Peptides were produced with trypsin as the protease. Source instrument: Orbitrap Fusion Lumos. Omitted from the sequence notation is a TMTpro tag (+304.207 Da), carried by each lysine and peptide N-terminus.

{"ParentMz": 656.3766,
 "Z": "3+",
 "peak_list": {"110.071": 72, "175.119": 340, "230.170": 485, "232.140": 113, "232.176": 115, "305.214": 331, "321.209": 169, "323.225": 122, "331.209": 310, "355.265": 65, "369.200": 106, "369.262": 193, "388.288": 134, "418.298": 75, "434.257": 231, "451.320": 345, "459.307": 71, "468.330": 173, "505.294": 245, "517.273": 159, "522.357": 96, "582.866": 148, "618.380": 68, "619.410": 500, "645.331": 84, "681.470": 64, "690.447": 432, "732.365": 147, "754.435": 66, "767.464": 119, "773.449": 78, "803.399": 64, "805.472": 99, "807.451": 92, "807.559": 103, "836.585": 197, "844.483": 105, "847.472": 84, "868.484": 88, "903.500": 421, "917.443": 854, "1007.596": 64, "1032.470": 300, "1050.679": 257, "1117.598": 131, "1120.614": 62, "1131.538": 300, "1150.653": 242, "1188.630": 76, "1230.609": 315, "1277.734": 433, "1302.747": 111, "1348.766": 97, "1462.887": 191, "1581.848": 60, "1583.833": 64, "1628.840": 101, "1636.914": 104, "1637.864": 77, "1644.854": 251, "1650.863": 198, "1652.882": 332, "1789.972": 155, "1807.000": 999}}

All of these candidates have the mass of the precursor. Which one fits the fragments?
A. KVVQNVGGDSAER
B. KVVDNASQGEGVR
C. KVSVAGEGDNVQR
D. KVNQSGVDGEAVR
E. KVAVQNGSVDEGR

B; KVVDNASQGEGVR.

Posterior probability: 99%
Assigned peaks:
ion	m/z
y9	917.44
y1	175.12
cleaved tag	305.21
y12	1230.61
y3	331.21
y10	1032.47
y11	1131.54
b4	1050.68
b2	836.59
b1²⁺	369.26
b3²⁺	468.33
y5	517.27
b5²⁺	582.87
y7	732.37
b10	1636.91
y6	645.33
b11²⁺	847.47
b6²⁺	618.38
b9²⁺	754.44
y8	803.40